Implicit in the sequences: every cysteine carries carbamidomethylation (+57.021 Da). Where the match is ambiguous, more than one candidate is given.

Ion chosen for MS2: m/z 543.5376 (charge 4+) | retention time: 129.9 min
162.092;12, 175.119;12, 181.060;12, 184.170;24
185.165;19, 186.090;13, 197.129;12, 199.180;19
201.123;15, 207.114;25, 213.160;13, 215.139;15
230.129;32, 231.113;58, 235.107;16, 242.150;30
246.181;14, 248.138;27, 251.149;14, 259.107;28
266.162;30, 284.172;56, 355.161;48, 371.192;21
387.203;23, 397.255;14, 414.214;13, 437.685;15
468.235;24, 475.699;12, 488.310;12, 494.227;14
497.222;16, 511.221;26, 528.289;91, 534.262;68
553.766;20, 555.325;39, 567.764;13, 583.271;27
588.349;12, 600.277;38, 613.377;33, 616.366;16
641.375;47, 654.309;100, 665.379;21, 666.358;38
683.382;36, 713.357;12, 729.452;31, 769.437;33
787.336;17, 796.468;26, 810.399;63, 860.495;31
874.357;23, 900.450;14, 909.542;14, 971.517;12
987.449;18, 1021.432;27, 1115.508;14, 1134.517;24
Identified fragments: a2 at 207.11, b2 at 235.11, y7+++ at 266.16, y2 at 284.17, y3 at 397.26, b8++ at 475.70, b9++ at 511.22, y5 at 555.33, b10++ at 567.76, y6-H2O at 665.38, y6-NH3 at 666.36, y6 at 683.38, y7 at 796.47, y8 at 909.54, b9 at 1021.43, b10 at 1134.52
Top hit: FSDNSRQDALQLLQSAIHK
ID confidence: high
Elemental formula: C93H151N29O31; Precursor error: +3.8 ppm; Cleavages seen: 10 of 18; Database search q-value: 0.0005; Protein match: TOG domain-containing protein (gcn-1, B3CJ34); Residues: 978-996; Residues the ladder does not order: F1-S2, D3-D8, S15-A16, H18-K19

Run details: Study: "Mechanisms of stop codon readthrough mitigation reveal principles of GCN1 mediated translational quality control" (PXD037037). The study covers Caenorhabditis elegans and Homo sapiens. The enzyme used for digestion was trypsin. Tandem mass spectra were obtained on Q Exactive HF by means of HCD fragmentation.